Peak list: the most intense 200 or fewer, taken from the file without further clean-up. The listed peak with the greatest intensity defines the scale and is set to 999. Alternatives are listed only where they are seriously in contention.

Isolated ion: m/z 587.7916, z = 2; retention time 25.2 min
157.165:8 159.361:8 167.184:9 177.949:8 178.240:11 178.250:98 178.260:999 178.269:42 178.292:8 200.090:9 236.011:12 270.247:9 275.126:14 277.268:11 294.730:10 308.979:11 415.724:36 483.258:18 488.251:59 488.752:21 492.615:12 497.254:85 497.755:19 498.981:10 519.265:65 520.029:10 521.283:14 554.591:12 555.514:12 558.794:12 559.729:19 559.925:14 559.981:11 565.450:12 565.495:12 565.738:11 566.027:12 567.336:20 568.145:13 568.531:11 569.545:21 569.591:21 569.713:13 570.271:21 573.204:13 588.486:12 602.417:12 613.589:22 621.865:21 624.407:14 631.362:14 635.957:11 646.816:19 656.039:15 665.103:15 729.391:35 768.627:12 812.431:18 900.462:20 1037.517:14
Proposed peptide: HHRNIATYY
Assignment confidence: 0.99
Other contenders: none found
Molecular formula: C53H75N17O14 | Matched intensity: 18% | Bond coverage: 5 of 8 | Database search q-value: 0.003 | Order not fixed by the main ion series: R3-A6
Peak labels:
497.254,b8^2+
519.265,y8^2+
488.251,b8-18^2+
415.724,b7^2+
729.391,b6
488.752,b8-18^2+ isotope
900.462,y7
497.755,b8^2+ isotope
812.431,b7-18
275.126,b2
1037.517,y8

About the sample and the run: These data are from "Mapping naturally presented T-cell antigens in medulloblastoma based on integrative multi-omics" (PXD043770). The sample was obtained from Homo sapiens. Conditions of this sample: material: brain tumor tissue; clinical group: medulloblastoma; extract: HLA class I immunoprecipitation (W6/32). Digestion protocol: none (no protease). Note that the data were acquired on Orbitrap Fusion Lumos with CID fragmentation.